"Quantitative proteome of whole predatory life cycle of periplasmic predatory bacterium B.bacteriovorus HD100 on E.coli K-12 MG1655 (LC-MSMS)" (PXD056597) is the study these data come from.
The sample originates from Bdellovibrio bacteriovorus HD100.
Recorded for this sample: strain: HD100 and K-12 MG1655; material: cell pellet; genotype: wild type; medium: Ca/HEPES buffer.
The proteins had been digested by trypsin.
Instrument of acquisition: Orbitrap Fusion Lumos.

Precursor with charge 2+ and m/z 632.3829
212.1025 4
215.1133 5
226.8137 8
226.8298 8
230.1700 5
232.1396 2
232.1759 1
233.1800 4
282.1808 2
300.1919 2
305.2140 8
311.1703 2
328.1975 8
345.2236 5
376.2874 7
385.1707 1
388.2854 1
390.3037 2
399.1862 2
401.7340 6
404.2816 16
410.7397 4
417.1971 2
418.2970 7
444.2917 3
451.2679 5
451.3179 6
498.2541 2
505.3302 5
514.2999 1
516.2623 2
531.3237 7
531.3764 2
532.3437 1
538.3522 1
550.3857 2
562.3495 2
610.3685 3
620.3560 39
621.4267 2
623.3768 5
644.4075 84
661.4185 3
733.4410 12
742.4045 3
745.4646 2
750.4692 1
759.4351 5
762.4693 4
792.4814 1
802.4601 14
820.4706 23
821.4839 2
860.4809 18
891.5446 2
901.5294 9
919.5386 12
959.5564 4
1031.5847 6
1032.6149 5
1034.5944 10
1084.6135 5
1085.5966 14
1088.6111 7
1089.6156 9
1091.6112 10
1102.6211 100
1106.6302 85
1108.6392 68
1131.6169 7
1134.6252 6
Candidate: (tmtpro)-VTDISVLGR (99%)
Elemental formula: C49[13C]7H99N13[15N]2O17
Theoretical neutral mass: 1262.7519 Da
Intensity explained: 42%
From protein: DNA gyrase subunit A (gyrA, Q6MRR7)
Precursor neutral mass: 1262.751 Da
Order not fixed by the main ion series: G8-R9
Ions assigned: {"y2-NH3+": 215.1133, "y2+": 232.1396, "internal ISV-H2O": 282.1808, "internal ISV": 300.1919, "whole tag": 305.2140, "y3-NH3+": 328.1975, "y3+": 345.2236, "a1+": 376.2874, "b1+": 404.2816, "internal TDIS": 417.1971, "y4+": 444.2917, "b2+": 505.3302, "y5-NH3+": 514.2999, "y5+": 531.3237, "b3+": 620.3560, "precursor-H2O++": 623.3768, "y6+": 644.4075, "b4+": 733.4410, "y7-NH3+": 742.4045, "y7+": 759.4351, "a5+": 792.4814, "b5-H2O+": 802.4601, "b5+": 820.4706, "y8+": 860.4809, "a6+": 891.5446, "b6-H2O+": 901.5294, "b6+": 919.5386, "b7+": 1032.6149}
Looks chimeric with: (tmtpro)-VGTVTPNVAEAVK(tmtpro)/3 at m/z 631.71, with y1+ 451.3179, y2+ 550.3857, b3+ 562.3495, y3+ 621.4267, b4+ 661.4185, y4+ 750.4692, b5+ 762.4693